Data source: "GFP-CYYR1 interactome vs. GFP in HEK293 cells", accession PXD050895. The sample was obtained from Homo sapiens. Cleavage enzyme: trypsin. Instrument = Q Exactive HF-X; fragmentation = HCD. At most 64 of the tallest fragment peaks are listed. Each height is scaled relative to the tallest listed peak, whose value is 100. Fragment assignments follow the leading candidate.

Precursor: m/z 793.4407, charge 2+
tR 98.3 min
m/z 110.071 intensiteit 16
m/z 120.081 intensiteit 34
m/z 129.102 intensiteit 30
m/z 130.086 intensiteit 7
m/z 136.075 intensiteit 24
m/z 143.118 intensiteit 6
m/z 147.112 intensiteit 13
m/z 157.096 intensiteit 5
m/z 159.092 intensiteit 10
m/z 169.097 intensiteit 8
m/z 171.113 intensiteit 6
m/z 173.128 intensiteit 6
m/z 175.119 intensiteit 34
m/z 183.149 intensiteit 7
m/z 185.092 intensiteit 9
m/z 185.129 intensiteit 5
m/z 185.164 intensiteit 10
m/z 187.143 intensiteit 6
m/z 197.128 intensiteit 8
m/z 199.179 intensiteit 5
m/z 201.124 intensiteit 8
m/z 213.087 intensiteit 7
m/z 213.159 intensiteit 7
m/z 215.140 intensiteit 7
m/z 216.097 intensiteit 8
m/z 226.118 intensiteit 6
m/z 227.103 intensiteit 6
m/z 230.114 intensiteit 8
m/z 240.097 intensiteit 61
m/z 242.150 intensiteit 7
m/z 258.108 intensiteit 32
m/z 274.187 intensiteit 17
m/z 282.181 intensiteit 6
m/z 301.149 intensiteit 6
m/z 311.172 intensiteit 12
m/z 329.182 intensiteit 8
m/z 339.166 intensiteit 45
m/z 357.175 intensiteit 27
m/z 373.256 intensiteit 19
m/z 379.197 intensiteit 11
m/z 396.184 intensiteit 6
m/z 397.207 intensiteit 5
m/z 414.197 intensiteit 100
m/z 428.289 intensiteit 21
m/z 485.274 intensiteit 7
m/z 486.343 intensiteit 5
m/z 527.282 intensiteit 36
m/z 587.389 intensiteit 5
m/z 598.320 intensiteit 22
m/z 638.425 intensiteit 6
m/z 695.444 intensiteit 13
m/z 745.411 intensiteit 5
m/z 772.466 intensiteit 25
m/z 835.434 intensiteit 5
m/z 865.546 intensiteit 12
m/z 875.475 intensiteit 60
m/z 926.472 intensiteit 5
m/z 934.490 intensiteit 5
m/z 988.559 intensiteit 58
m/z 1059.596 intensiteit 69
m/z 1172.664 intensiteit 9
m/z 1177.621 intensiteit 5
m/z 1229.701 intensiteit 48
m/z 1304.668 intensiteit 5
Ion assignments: 175.119 [y1 +R]; 274.187 [y2 +V]; 373.256 [y3 +V]; 486.343 [y4 +L]; 587.389 [y5 +T]; 772.466 [y7 +GQ]; 875.475 [y8 +C]; 988.559 [y9 +L]; 1059.596 [y10 +A]; 1229.701 [y12 +GL]; 258.108 [b3 +[Acetyl]-AGS]; 357.175 [b4 +V]; 414.197 [b5 +G]; 527.282 [b6 +L]; 598.320 [b7 +A]; 240.097 [b3-H2O]; 339.166 [b4-H2O]; 396.184 [b5-H2O]; 230.114 [a3]; 329.182 [a4]; 129.102 [internal-VG-CO]; 143.118 [internal-GL-CO]; 157.096 [internal-VG]; 171.113 [internal-GL]; 185.129 [internal-LA]; 185.164 [internal-LV-CO]; 187.143 [internal-TL-CO]; 197.128 [internal-TL-H2O]; 213.159 [internal-LV]; 215.140 [internal-TL]; 242.150 [internal-GLA]; 301.149 [internal-GSVG]
First choice: [Acetyl]-AGSVGLALCGQTLVVR
Confidence in the match: high, 99%
Lower-ranked matches: none close
Mods: acetylation on the N-terminus | Chemical formula: C68H120N20O21S | Calculated monoisotopic mass: 1584.8658 Da | Precursor error: +0.7 ppm | Intensity explained: 72% | Cleavages seen: 12 of 15 | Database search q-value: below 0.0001 | Source protein: tRNA (guanine-N(7)-)-methyltransferase non-catalytic subunit WDR4 (WDR4, P57081) | Position in protein: 2-17 | Species: Homo sapiens